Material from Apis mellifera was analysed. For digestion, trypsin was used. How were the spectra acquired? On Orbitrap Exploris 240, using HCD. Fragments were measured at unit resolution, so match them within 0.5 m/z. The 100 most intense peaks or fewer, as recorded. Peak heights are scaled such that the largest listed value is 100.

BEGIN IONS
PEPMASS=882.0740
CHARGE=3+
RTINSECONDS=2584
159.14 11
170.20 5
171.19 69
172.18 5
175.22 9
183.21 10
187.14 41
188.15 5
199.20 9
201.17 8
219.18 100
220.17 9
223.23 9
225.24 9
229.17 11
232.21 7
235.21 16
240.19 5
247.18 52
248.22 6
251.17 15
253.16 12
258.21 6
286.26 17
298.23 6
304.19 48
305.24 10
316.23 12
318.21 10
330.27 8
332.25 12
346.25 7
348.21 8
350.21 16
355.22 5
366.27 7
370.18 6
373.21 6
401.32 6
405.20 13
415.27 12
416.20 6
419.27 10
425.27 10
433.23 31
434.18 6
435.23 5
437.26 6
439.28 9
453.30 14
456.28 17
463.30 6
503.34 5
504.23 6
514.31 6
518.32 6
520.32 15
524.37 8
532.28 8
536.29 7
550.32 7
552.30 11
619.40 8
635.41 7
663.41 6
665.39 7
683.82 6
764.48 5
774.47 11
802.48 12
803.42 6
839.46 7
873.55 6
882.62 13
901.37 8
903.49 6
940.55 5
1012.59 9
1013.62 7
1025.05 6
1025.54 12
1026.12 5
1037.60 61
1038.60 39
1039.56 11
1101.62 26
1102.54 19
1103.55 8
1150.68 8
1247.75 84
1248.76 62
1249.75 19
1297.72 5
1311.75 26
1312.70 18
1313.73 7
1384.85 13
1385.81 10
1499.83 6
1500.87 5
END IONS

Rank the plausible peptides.
* DMGEVSYVSLDHPIPTGYYPTM[Oxidation]R | 0.99

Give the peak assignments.
175.22 y1; 219.18 a2; 229.17 b2-H2O; 247.18 b2; 286.26 b3-H2O; 304.19 b3; 405.20 a4 or y3-H2O; 433.23 b4; 434.18 b4 M+1; 514.31 b5-H2O; 520.32 y4; 532.28 b5; 619.40 b6; 665.39 y5-H2O; 873.55 y15-H2O^2; 903.49 y7; 1101.62 y9; 1102.54 y9 M+1; 1311.75 y11; 1312.70 y11 M+1

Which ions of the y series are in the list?
y1, y4, y7, y9 and y11.

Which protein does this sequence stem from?
Hexamerin 70b (Hex70b, Q6J4Q1), residues 277 to 299.

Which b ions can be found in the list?
b2, b3, b4, b5 and b6.